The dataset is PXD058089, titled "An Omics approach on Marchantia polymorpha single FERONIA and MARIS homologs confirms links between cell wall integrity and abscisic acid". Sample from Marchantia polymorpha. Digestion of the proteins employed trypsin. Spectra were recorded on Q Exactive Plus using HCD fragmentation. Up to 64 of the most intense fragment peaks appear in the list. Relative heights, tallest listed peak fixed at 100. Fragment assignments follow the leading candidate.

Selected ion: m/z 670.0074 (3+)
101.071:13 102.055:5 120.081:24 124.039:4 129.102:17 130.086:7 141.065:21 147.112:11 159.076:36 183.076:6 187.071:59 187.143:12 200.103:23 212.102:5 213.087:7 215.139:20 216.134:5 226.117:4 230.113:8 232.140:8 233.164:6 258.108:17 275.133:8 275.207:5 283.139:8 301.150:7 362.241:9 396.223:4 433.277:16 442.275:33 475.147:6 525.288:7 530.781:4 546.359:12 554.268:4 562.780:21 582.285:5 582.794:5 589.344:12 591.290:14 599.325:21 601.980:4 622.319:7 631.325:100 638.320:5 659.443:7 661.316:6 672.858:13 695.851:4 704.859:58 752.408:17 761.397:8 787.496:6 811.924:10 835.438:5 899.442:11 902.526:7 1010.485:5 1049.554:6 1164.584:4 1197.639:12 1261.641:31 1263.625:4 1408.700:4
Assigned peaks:
y1 147.112
y2 275.207
y3 362.241
y4 433.277
y5 546.359
y6 659.443
y7 787.496
y8 902.526
y9 1049.554
y9(2+) 525.288
y10 1164.584
y10(2+) 582.794
y11 1261.641
y11(2+) 631.325
y12 1408.700
y12(2+) 704.859
y13(2+) 761.397
y14(2+) 811.924
b2 187.071
b3 258.108
y1-H2O 129.102
y1-NH3 130.086
y11-CH4SO 1197.639
y11-CH4SO(2+) 599.325
y11-H2O(2+) 622.319
y12-CH4SO(2+) 672.858
y12-H2O(2+) 695.851
b6-H2O 582.285
a2 159.076
a3 230.113
int TL-CO 187.143
int AQ 200.103
int PD 213.087
int TL 215.139
int SK 216.134
int AQT-H2O 283.139
int AQT 301.150
int PDM(ox)D 475.147
Imm-Q 101.071
Imm-E 102.055
Imm-F 120.081
Peptide call: GEAQTLFPDM(ox)DQLIASKK (confident)
PTMs: oxidation on M10 | Monoisotopic mass: 2006.9983 Da | Precursor mass error: +1.0 ppm | Bonds covered: 16 of 17 | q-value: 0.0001 | Protein match: Uncharacterized protein (AXG93_2294s1090, A0A176WFB3) | Protein positions: 157-174 | Organism: Marchantia polymorpha | Neutral mass: 2007.000 Da
Probably mixed in: TGGPQM(ox)YFPLGR (2+, m/z 670.33): y2 232.140, y4 442.275, y5 589.344, y6 752.408, y7 899.442